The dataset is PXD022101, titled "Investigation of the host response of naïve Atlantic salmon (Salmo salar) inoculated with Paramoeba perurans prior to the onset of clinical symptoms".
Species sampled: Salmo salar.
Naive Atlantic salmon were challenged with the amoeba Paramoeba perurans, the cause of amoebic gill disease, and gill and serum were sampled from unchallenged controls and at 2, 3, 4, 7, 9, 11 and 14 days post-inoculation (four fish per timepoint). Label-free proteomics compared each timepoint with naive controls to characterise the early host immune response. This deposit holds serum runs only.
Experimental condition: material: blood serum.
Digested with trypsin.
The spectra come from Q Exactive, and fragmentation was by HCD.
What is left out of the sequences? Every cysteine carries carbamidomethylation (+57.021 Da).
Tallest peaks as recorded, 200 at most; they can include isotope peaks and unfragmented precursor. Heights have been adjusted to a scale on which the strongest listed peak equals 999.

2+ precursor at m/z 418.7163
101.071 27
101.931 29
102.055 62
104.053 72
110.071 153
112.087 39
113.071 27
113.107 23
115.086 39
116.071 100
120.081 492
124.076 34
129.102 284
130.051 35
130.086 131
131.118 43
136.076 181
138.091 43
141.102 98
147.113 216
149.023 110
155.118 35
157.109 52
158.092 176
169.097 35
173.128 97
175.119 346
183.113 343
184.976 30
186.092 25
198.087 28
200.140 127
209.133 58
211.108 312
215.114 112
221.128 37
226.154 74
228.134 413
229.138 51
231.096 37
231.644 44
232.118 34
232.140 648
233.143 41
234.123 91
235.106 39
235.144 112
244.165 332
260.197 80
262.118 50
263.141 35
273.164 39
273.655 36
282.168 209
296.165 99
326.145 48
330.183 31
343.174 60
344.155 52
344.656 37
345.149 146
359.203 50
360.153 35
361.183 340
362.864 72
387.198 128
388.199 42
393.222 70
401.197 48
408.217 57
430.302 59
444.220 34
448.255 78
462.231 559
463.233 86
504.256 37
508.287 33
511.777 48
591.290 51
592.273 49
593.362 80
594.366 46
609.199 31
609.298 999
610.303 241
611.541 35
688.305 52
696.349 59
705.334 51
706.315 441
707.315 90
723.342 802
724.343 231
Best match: INFTEGR, 0.99
Molecular formula: C36H57N11O12 | Calculated monoisotopic mass: 835.4188 Da | Intensity explained: 60% | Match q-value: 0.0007 | Order not shown by the fragments: none
Marked peaks: 102.055 (imm. E), 112.087 (imm. R-NH3), 120.081 (imm. F), 157.109 (y1-H2O), 158.092 (y1-NH3), 175.119 (y1), 200.140 (a2), 211.108 (b2-NH3), 215.114 (y2-NH3), 228.134 (b2), 229.138 (b2 isotope), 231.096 (int. TE), 232.140 (y2), 233.143 (y2 isotope), 234.123 (int. NF-CO), 262.118 (int. NF), 343.174 (y3-H2O), 344.155 (y3-NH3), 361.183 (y3), 444.220 (y4-H2O), 462.231 (y4), 463.233 (y4 isotope), 591.290 (y5-H2O), 592.273 (y5-NH3), 609.298 (y5), 610.303 (y5 isotope), 705.334 (y6-H2O), 706.315 (y6-NH3), 707.315 (y6-NH3 isotope), 723.342 (y6), 724.343 (y6 isotope)